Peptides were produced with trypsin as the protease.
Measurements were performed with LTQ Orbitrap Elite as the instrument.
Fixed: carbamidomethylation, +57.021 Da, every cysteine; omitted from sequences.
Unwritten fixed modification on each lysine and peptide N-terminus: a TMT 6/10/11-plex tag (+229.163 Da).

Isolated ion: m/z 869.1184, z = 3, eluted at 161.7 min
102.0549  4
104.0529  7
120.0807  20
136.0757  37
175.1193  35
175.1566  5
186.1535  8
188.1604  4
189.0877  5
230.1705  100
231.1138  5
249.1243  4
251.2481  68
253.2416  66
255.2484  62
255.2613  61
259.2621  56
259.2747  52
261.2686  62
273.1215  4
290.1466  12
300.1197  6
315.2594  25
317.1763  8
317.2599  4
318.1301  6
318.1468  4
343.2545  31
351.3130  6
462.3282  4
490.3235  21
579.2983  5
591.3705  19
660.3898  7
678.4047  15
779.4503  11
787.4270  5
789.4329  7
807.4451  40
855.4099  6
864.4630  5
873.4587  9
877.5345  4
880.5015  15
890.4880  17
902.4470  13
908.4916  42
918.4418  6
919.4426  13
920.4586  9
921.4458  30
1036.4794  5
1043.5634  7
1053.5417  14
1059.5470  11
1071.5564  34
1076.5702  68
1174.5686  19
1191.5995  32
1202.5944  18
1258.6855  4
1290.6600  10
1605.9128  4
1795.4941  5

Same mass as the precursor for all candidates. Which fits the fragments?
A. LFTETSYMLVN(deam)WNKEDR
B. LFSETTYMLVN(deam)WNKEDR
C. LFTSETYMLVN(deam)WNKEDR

C, which is LFTSETYMLVN(deam)WNKEDR. Matched b and y ions per candidate: 12 for A, 12 for B and 14 for C.

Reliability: 99%
Explained peaks: {"230.1705": "whole tag", "1076.5702": "y6", "908.4916": "b6", "807.4451": "b5", "136.0757": "Y immonium", "175.1193": "y1", "1071.5564": "b7", "1191.5995": "y7", "343.2545": "b1", "315.2594": "a1", "490.3235": "b2", "120.0807": "F immonium", "591.3705": "b3", "1174.5686": "y7-NH3", "1202.5944": "b8", "890.4880": "y5", "678.4047": "b4", "880.5015": "a6", "1053.5417": "b7-H2O", "290.1466": "y2", "779.4503": "a5", "1059.5470": "y6-NH3", "1290.6600": "y8", "873.4587": "y5-NH3", "1043.5634": "a7", "660.3898": "b4-H2O", "789.4329": "b5-H2O", "104.0529": "M immonium", "300.1197": "internal-TSE-H2O", "318.1301": "internal-TSE", "787.4270": "internal-WNKE", "189.0877": "internal-TS", "231.1138": "internal-FT-H2O", "102.0549": "E immonium", "249.1243": "internal-FT", "462.3282": "a2", "273.1215": "y2-NH3"}